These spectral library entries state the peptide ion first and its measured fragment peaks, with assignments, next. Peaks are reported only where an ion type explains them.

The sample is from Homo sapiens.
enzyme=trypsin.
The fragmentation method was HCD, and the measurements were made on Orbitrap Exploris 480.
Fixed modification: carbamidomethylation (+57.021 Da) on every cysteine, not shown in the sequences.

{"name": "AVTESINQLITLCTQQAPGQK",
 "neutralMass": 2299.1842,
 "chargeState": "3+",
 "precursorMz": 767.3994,
 "MZ": [129.102, 133.043, 143.117, 147.112, 171.112, 201.123, 254.149, 262.085, 272.160, 283.139, 332.192, 429.245, 500.284, 611.315, 628.337, 739.381, 756.397, 843.414, 857.447, 939.471, 956.499, 1000.462, 1017.475, 1130.548, 1231.598],
 "I": [15, 12, 44, 10, 35, 6, 8, 6, 7, 6, 9, 100, 34, 8, 18, 10, 18, 19, 36, 7, 12, 12, 51, 11, 28],
 "ann": ["y1-18", "immonium C(cam)", "a2", "y1", "b2", "internal VT", "b3-18", "internal CT", "b3", "internal PGQ", "y3", "y4", "y5", "y6-17", "y6", "y7-17", "y7", "b8", "y8", "b9-17", "b9", "y9-17", "y9", "y10", "y11"]}
Probability correct: 0.99

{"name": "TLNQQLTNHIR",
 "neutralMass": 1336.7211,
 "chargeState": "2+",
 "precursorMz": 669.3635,
 "MZ": [175.119, 187.144, 197.128, 215.138, 243.109, 288.203, 329.183, 371.167, 425.262, 496.275, 496.769, 539.305, 553.790, 562.301, 585.293, 640.351, 753.436, 863.490, 881.493, 1009.558, 1106.573, 1123.599],
 "I": [38, 91, 100, 53, 27, 12, 15, 14, 20, 15, 17, 32, 23, 79, 9, 72, 96, 10, 93, 48, 18, 69],
 "ann": ["y1", "a2", "b2-18", "b2", "internal NQ", "y2", "b3", "internal NQQ", "y3", "y8-18^2", "y8-17^2", "y4", "y9-17^2", "y9^2", "b5", "y5", "y6", "y7-18", "y7", "y8", "y9-17", "y9"]}
Probability correct: 0.99

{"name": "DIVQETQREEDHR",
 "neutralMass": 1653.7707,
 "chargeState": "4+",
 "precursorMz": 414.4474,
 "MZ": [175.119, 201.122, 229.117, 312.177, 535.753, 556.256, 600.270, 655.787, 664.297],
 "I": [22, 100, 9, 44, 22, 5, 40, 21, 30],
 "ann": ["y1", "a2", "b2", "y2", "y8^2", "y4", "y9^2", "y10-17^2", "y10^2"]}
Probability correct: 0.99

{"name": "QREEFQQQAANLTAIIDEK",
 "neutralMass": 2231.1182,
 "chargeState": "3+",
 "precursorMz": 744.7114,
 "MZ": [120.081, 276.157, 409.693, 465.208, 473.728, 504.267, 543.249, 564.757, 573.269, 617.355, 688.384, 690.321, 699.364, 789.433, 808.389, 818.377, 902.525, 946.436, 974.479, 1016.572, 1087.600, 1158.636],
 "I": [36, 31, 31, 34, 55, 68, 47, 34, 65, 31, 46, 61, 41, 88, 36, 100, 34, 53, 41, 51, 79, 71],
 "ann": ["immonium F", "y2", "b6^2", "b7-17^2", "b7^2", "y4", "b4", "b9-17^2", "b9^2", "y5", "y6", "b5", "y13-17^2", "y7", "b14^2", "b6", "y8", "b7", "y17^2", "y9", "y10", "y11"]}
Probability correct: 0.99